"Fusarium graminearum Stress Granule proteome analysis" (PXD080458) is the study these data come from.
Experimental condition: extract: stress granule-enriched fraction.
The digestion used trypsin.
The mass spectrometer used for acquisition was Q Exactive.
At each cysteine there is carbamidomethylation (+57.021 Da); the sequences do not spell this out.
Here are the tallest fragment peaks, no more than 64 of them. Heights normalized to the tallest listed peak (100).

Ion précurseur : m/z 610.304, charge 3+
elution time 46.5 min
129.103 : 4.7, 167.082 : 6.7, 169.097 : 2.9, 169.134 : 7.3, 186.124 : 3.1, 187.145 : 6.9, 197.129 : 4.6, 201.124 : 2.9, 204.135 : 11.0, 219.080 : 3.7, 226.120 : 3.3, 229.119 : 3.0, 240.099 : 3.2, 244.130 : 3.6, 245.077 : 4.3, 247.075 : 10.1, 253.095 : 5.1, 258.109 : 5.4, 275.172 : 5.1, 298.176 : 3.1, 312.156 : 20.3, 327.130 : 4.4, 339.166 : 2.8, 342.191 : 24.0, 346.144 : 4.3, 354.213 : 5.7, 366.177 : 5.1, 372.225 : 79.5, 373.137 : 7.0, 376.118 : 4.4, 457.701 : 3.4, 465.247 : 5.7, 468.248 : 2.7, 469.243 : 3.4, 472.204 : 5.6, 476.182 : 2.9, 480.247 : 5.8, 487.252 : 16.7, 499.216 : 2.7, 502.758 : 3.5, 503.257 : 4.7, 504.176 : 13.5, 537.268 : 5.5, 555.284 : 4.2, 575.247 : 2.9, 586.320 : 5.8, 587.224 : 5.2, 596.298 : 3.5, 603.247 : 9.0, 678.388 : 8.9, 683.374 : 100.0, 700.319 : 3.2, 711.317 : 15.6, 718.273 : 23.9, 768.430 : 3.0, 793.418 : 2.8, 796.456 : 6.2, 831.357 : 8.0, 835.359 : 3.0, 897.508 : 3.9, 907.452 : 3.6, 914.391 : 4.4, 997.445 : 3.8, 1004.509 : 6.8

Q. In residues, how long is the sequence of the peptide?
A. 17 amino acid residues.

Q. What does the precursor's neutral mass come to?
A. 1827.890 Da, found by subtracting 1.00728 from the m/z and multiplying the difference by 3.

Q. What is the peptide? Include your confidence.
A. MDEQVDLTTIPVDPAGK
Reliability: high, 99%

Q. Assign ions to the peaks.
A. y2 204.135 | y3 275.172 | y4 372.225 | y5 487.252 | y5²⁺ 244.130 | y6 586.320 | y7 683.374 | y7²⁺ 342.191 | y8 796.456 | y9 897.508 | b2 247.075 | b3 376.118 | b4 504.176 | b5 603.247 | b6 718.273 | b7 831.357 | y1-H2O 129.103 | y2-H2O 186.124 | y4-H2O 354.213 | y5-H2O 469.243 | b8-H2O 914.391 | a2 219.080 | a4 476.182 | a5 575.247 | int. PA 169.097 | int. PV-CO 169.134 | int. PV 197.129 | int. DL-CO 201.124 | int. PAG 226.120 | int. DL 229.119 | int. EQ-H2O 240.099 | int. DE 245.077 | int. EQ 258.109 | int. PVD 312.156 | int. DEQ 373.137 | int. DEQV 472.204 | int. PVDPA 480.247 | int. PVDPAG 537.268

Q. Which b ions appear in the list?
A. b2, b3, b4, b5, b6 and b7.

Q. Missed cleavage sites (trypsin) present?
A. The peptide contains none.